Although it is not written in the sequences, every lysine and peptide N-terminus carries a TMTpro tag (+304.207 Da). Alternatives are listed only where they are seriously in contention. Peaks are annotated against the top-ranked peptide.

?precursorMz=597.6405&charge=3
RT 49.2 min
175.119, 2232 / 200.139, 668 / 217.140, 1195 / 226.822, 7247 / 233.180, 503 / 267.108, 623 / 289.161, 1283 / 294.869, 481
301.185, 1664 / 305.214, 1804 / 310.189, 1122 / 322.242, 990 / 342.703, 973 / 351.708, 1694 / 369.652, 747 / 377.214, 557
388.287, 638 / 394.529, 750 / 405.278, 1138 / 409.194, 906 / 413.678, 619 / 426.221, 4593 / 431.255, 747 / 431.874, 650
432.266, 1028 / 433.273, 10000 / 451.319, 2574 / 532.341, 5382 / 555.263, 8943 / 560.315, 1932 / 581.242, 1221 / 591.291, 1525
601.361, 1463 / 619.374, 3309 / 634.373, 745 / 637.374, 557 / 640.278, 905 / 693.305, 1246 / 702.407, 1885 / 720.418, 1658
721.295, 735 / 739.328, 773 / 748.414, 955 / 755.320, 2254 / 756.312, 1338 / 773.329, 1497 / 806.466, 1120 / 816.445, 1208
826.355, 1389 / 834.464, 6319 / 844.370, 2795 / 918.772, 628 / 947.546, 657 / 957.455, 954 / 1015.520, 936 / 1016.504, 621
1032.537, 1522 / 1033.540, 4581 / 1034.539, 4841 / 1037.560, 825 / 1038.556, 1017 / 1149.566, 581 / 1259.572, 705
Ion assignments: y1 = 175.119 | y2 = 289.161 | y3 = 426.221 | y4 = 555.263 | y5 = 773.329 | y6 = 844.370 | y7 = 957.455 | y10 = 1259.572 | b1 = 433.273 | b2 = 532.341 | b3 = 619.374 | b4 = 720.418 | b5 = 834.464 | b6 = 947.546 | y3-NH3 = 409.194 | y5-H2O = 755.320 | y5-NH3 = 756.312 | y6-H2O = 826.355 | b3-H2O = 601.361 | b4-H2O = 702.407 | b5-H2O = 816.445 | a1 = 405.278 | a5 = 806.466 | internal-EH = 267.108 | whole tag = 305.214
Rank 1: QVSTNLAW(diox)EHNR
ID confidence: 0.90
Calculated monoisotopic mass: 1789.9032 Da
Matched intensity: 56%
Bond coverage: 11 of 11
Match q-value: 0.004
Measured neutral mass: 1789.900 Da

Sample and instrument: The peptides come from proteins digested with trypsin. The instrument used was Orbitrap Fusion Lumos.